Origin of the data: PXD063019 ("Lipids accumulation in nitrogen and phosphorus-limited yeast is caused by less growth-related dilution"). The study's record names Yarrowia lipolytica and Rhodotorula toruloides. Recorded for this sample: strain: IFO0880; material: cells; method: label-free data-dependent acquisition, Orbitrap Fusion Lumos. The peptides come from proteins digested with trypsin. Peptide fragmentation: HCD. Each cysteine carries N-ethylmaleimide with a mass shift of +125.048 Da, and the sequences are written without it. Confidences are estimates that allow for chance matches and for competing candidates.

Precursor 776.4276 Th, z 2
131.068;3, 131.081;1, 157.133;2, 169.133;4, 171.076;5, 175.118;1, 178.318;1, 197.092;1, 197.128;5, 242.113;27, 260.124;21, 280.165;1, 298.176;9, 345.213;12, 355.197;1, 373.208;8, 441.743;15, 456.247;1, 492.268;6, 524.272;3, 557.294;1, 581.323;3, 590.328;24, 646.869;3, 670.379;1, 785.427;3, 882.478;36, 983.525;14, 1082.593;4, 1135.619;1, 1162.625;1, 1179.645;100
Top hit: TSAIPVTPPNQSLAR (prob. 0.99)
Mods: none; Calculated monoisotopic mass: 1550.8417 Da; Cleavages seen: 7 of 14; Residues the ladder does not order: T1-A3, P9-A14
Interpreted peaks: {"169.133": "int PV-CO", "171.076": "b2-H2O", "175.118": "y1", "197.128": "int PV", "242.113": "b3-H2O", "260.124": "b3", "280.165": "int PVT-H2O", "298.176": "int PVT", "345.213": "a4", "355.197": "b4-H2O", "373.208": "b4", "441.743": "y8²⁺", "492.268": "y9²⁺", "581.323": "y11-H2O²⁺", "590.328": "y11²⁺", "646.869": "y12²⁺", "670.379": "b7", "785.427": "y7", "882.478": "y8", "983.525": "y9", "1082.593": "y10", "1162.625": "y11-NH3", "1179.645": "y11"}